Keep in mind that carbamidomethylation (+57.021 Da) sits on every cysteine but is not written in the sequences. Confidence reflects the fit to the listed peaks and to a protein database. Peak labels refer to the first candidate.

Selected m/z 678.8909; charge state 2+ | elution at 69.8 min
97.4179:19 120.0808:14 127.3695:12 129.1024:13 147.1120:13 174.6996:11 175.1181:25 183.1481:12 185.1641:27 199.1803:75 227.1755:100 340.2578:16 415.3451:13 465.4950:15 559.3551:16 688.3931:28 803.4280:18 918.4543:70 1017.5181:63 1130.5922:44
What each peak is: y1 at 175.12; a2 at 199.18; b2 at 227.18; b3 at 340.26; y5 at 559.36; y6 at 688.39; y7 at 803.43; y8 at 918.45; y9 at 1017.52; y10 at 1130.59
Putative IDs:
1) ILLVDDESAILR 99%
Molecular formula: C60H105N15O20 | Theoretical neutral mass: 1355.7660 Da | Precursor mass error: +0.9 ppm | Observed mass: 1355.767 Da

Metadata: Enzymatic digestion was performed using trypsin. The peptide ions were fragmented by HCD; the mass spectrometer was Q Exactive.